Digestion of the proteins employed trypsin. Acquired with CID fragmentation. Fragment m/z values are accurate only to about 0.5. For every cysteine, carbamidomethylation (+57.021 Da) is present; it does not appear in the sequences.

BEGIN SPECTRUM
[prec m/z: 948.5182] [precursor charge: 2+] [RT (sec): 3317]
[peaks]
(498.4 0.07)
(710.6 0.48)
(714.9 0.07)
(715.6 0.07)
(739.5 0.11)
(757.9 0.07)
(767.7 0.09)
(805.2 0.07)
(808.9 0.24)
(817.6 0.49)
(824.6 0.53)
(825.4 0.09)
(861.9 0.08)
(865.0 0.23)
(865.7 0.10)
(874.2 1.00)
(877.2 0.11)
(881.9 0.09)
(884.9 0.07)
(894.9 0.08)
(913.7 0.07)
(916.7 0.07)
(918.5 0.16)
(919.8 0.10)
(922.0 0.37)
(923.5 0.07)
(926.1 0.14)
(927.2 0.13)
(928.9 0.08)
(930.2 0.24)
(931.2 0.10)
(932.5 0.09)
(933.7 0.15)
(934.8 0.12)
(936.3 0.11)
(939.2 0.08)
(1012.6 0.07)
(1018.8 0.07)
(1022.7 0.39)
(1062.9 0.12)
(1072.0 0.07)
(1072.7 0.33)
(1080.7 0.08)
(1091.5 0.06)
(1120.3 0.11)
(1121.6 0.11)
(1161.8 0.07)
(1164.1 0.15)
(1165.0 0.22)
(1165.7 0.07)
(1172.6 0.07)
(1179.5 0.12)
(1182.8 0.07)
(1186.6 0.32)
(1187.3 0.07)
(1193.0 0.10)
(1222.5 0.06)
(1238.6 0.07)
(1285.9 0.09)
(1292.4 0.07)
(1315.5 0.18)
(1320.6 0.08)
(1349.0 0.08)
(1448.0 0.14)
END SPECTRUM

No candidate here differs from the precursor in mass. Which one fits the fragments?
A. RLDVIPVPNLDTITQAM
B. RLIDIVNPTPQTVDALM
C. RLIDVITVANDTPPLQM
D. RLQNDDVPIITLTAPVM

(B)

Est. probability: 99%
Interpreted peaks: b4 498.4, b6 710.6, b15(2+) 817.6, b7 824.6, b7 isotope 825.4, b16(2+) or y8 874.2, b8 922.0, b9 1022.7, y10 1072.7, y11 1186.6, y12 1285.9, b12 1349.0, b13 1448.0